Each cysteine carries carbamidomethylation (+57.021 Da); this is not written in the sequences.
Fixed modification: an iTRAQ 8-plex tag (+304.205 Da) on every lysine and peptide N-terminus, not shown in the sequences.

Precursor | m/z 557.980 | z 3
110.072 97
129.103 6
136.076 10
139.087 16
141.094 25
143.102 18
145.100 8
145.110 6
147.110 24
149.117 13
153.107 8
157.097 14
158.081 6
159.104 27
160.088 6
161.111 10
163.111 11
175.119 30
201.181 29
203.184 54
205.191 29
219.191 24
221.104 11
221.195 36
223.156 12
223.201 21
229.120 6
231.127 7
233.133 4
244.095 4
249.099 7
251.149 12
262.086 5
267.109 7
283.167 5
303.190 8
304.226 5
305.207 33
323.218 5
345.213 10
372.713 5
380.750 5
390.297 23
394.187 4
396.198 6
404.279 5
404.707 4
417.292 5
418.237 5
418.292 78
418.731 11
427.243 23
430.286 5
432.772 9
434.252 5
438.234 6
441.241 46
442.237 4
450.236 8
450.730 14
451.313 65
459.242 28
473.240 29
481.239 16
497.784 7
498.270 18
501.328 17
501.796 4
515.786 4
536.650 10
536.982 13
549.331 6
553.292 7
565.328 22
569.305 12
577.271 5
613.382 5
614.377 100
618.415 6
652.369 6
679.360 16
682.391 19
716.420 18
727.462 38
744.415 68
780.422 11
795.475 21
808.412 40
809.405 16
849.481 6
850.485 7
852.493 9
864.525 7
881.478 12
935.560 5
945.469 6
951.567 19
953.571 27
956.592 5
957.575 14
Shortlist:
- IM(ox)NEHLYK, probability 99%
Chemical formula: C61[13C]14H122N18[15N]2O20S
Explained intensity: 39%
Bond coverage: 7 of 7
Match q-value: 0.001
Neutral mass: 1670.918 Da
Annotated peaks: 451.313 (y1); 614.377 (y2); 727.462 (y3); 864.525 (y4); 418.292 (b1); 565.328 (b2); 679.360 (b3); 808.412 (b4); 945.469 (b5); 473.240 (b5 2+); 501.328 (b2-CH4SO); 744.415 (b4-CH4SO); 881.478 (b5-CH4SO); 390.297 (a1); 780.422 (a4); 536.650 (p-CH4SO 3+); 110.072 (Imm-H); 136.076 (Imm-Y); 536.982 (p-CH4SO 3+ M+1)

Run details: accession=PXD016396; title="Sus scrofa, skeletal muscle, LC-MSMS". The material is from Sus scrofa domesticus. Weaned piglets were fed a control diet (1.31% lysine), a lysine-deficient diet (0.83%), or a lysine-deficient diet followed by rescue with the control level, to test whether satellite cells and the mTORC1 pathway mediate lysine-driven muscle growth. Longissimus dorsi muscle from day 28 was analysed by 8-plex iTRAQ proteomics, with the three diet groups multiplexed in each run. Recorded for this sample: run type: fraction series; strain: Duroc x Landrace x Large White crossbred; material: longissimus dorsi skeletal muscle; multiplexed diets: control (1.31% lysine), lysine deficiency (0.83% lysine), lysine rescue, pooled reference; fraction: 12. The sample was digested using trypsin. Spectra were recorded on Orbitrap Fusion using HCD fragmentation.